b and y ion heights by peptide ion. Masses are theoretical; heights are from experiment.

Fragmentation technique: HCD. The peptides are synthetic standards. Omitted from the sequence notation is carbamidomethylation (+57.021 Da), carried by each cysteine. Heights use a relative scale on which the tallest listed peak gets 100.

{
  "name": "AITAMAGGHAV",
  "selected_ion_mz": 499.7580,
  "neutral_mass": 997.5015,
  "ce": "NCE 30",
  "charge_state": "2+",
  "x": [118.086, 185.128, 189.123, 286.176, 321.655, 326.182, 357.213, 383.204, 405.700, 407.697, 440.225, 488.254, 511.262, 559.291, 642.303, 713.340, 814.388],
  "I": [4, 90, 3, 30, 14, 19, 15, 10, 1, 6, 48, 3, 75, 1, 72, 40, 100],
  "label": ["y1", "b2", "y2", "b3", "y7(2+)", "y3", "b4", "y4", "b9(2+)", "y9(2+)", "y5", "b5", "y6", "b6", "y7", "y8", "y9"]
}

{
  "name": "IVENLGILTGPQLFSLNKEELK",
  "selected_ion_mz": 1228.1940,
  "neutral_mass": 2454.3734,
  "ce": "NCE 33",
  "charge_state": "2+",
  "x": [147.113, 213.160, 260.197, 342.202, 389.239, 456.245, 518.282, 569.329, 626.351, 646.377, 723.404, 739.435, 751.914, 760.420, 802.438, 852.519, 858.980, 873.504, 944.033, 953.567, 960.536, 1000.575, 1057.596, 1107.604, 1122.118, 1220.688, 1445.800, 1502.821, 1603.869, 1716.953, 1887.059],
  "I": [12, 52, 18, 25, 8, 76, 23, 45, 74, 21, 29, 42, 11, 41, 9, 11, 17, 18, 12, 7, 52, 8, 11, 38, 5, 22, 59, 100, 82, 61, 22],
  "label": ["y1", "b2", "y2", "b3", "y3", "b4", "y4", "b5", "b6", "y5", "y12(2+)", "b7", "y13(2+)", "y6", "y14(2+)", "b8", "y15(2+)", "y7", "y17(2+)", "b9", "y8", "y18(2+)", "y19(2+)", "y9", "y20(2+)", "y10", "y12", "y13", "y14", "y15", "y17"]
}

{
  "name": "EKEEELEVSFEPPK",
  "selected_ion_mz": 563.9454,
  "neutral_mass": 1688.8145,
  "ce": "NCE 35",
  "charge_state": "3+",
  "x": [147.113, 171.113, 244.166, 258.145, 309.168, 341.218, 352.684, 387.187, 402.219, 470.261, 516.230, 617.329, 645.273, 704.361, 758.357, 803.430, 887.399, 932.472, 986.468],
  "I": [6, 1, 21, 4, 1, 100, 1, 4, 1, 8, 2, 11, 6, 42, 7, 17, 11, 5, 1],
  "label": ["y1", "y3(2+)", "y2", "b2", "y5(2+)", "y3", "y6(2+)", "b3", "y7(2+)", "y4", "b4", "y5", "b5", "y6", "b6", "y7", "b7", "y8", "b8"]
}

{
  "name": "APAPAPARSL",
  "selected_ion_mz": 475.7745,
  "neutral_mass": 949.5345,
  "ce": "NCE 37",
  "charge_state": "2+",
  "x": [132.102, 169.097, 219.134, 240.134, 272.166, 337.187, 356.211, 408.224, 543.325, 614.362, 711.415, 782.452, 879.505],
  "I": [17, 80, 10, 13, 13, 12, 10, 22, 77, 27, 100, 37, 6],
  "label": ["y1", "b2", "y2", "b3", "y5(2+)", "b4", "y7(2+)", "b5", "y5", "y6", "y7", "y8", "y9"]
}

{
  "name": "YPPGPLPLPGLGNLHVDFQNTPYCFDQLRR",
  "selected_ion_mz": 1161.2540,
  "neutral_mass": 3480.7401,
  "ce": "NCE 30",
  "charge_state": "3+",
  "x": [175.119, 261.123, 358.176, 415.198, 572.363, 625.334, 627.806, 835.471, 872.915, 979.963, 1190.566, 1324.145, 1324.652, 1429.214, 1485.756, 1534.282, 1562.793, 1611.319, 1744.822],
  "I": [25, 100, 10, 20, 50, 43, 9, 21, 44, 5, 5, 29, 90, 44, 6, 14, 12, 64, 12],
  "label": ["y1", "b2", "b3", "b4", "y4", "b6", "y9(2+)", "b8", "y13(2+)", "y15(2+)", "y19(2+)", "y22(2+)", "b24(2+)", "y24(2+)", "y25(2+)", "y26(2+)", "y27(2+)", "y28(2+)", "y13"]
}

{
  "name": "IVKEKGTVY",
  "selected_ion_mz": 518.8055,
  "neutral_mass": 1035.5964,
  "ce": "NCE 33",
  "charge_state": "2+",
  "x": [182.081, 213.160, 281.150, 412.729, 428.269, 462.263, 567.314, 696.356, 756.461, 824.451, 855.530, 923.520],
  "I": [59, 29, 8, 33, 10, 23, 14, 19, 6, 100, 8, 19],
  "label": ["y1", "b2", "y2", "y7(2+)", "b8(2+)", "y8(2+)", "y5", "y6", "b7", "y7", "b8", "y8"]
}

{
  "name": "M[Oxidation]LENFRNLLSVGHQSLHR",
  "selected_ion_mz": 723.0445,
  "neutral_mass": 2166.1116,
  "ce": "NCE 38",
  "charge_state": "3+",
  "x": [175.119, 261.127, 312.178, 389.209, 390.169, 417.720, 425.262, 461.216, 467.254, 510.770, 512.294, 517.758, 640.353, 777.411, 832.461, 834.433, 889.482, 921.425, 933.501, 954.003, 1020.533, 1034.509, 1133.617, 1360.744],
  "I": [100, 33, 24, 21, 15, 14, 12, 21, 14, 11, 42, 13, 81, 16, 12, 82, 21, 17, 33, 46, 48, 17, 11, 12],
  "label": ["y1", "b2", "y2", "y6(2+)", "b3", "y7(2+)", "y3", "b7(2+)", "y8(2+)", "y9(2+)", "y4", "b8(2+)", "y5", "y6", "y14(2+)", "y7", "y15(2+)", "b7", "y8", "y16(2+)", "y9", "b8", "y10", "y12"]
}

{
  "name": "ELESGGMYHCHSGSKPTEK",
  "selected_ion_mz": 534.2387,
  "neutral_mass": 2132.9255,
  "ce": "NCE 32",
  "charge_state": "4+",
  "x": [147.113, 237.632, 243.134, 276.155, 417.222, 423.200, 474.256, 477.554, 485.751, 521.234, 540.242, 559.249, 565.767, 588.259, 631.274, 634.296, 715.828, 746.404, 781.348, 809.859, 833.436, 838.369, 881.885],
  "I": [12, 2, 9, 2, 8, 4, 11, 9, 3, 7, 24, 53, 11, 100, 15, 26, 23, 9, 5, 12, 11, 14, 5],
  "label": ["y1", "y4(2+)", "b2", "y2", "y8(2+)", "y11(3+)", "y4", "y12(3+)", "y9(2+)", "y13(3+)", "y14(3+)", "y15(3+)", "y10(2+)", "y16(3+)", "y17(3+)", "y11(2+)", "y12(2+)", "y7", "y13(2+)", "y14(2+)", "y8", "y15(2+)", "y16(2+)"]
}